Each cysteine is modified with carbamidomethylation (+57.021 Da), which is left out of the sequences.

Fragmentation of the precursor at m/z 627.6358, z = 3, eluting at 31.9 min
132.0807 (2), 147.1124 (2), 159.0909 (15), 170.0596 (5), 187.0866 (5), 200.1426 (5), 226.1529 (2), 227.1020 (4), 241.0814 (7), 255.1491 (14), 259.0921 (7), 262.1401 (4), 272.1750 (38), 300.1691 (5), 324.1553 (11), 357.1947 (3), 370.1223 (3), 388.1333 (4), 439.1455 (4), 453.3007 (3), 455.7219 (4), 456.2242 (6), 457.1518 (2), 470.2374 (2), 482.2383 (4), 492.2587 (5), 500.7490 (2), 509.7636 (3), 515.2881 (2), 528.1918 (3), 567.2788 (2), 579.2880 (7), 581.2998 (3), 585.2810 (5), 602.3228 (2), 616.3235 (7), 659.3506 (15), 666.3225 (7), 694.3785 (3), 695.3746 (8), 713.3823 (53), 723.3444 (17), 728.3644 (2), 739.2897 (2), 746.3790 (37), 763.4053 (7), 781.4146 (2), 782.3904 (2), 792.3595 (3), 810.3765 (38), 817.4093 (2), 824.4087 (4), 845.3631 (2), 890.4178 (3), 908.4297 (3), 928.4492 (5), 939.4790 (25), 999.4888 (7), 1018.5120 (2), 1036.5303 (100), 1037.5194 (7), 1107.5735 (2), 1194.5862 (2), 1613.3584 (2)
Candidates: {"WIEEESAPPEPPKEDK": "confident"}
Monoisotopic mass: 1879.8840 Da; Intensity explained: 64%; Bonds covered: 9 of 15; Residues the ladder does not order: W1-I2, P9-E10, P12-E14
Peaks accounted for: y1 147.1124; y2 262.1401; y5 616.3235; y6 713.3823; y6++ 357.1947; y8 939.4790; y8++ 470.2374; y9 1036.5303; y10 1107.5735; y11 1194.5862; b2 300.1691; b7 845.3631; b14++ 810.3765; y3-H2O++ 187.0866; y6-H2O 695.3746; y7-H2O 824.4087; y9-H2O 1018.5120; y9-H2O++ 509.7636; a2 272.1750; internal-PK 226.1529; internal-PE 227.1020; internal-EE-H2O 241.0814; internal-EE 259.0921; internal-PPE 324.1553; internal-EEE-H2O 370.1223; internal-EEE 388.1333; internal-PPKED 567.2788; imm(W) 159.0909
Likely co-fragmented peptide: STGVHVLSM(ox)AASGSSGM(ox)LR, charge 3, m/z 627.30; its peaks: b5 482.2383; y4 492.2587; y5 579.2880; b6 581.2998; y6 666.3225; y7 723.3444; b8 781.4146; b9 928.4492; b10 999.4888

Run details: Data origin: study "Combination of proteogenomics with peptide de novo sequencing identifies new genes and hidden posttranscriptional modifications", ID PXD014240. The analysed material came from Sordaria macrospora. Sample conditions: strain: R19027 (wild type); genotype: wild type; genome: PRJNA391581; material: mycelium; time: 7 days; medium: BMM liquid medium; method: trypsin digestion, pH 8. The peptides result from digestion with trypsin.